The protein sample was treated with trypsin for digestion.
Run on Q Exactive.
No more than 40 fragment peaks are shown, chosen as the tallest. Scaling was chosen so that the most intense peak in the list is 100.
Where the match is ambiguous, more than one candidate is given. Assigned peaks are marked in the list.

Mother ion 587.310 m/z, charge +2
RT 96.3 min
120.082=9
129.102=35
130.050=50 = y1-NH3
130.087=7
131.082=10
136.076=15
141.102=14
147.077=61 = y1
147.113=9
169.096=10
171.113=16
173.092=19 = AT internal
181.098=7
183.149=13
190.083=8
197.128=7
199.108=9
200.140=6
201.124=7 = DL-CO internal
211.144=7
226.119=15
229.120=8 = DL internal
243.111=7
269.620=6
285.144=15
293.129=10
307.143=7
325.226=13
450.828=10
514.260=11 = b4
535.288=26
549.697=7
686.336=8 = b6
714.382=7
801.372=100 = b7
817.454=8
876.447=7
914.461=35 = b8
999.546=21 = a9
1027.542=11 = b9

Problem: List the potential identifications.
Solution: RIEDATDLLQ [0.99]

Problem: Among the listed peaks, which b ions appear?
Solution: b4, b6, b7, b8 and b9.

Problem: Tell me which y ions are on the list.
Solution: y1.

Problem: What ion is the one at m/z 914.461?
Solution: The ion at m/z 914.461 is b8, corresponding to the first 8 residues (RIEDATDL), charge 1+.

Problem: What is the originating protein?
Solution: Glutamate carboxypeptidase, putative (AFUA_1G03740, Q4WK46, Aspergillus fumigatus), residues 765 to 774.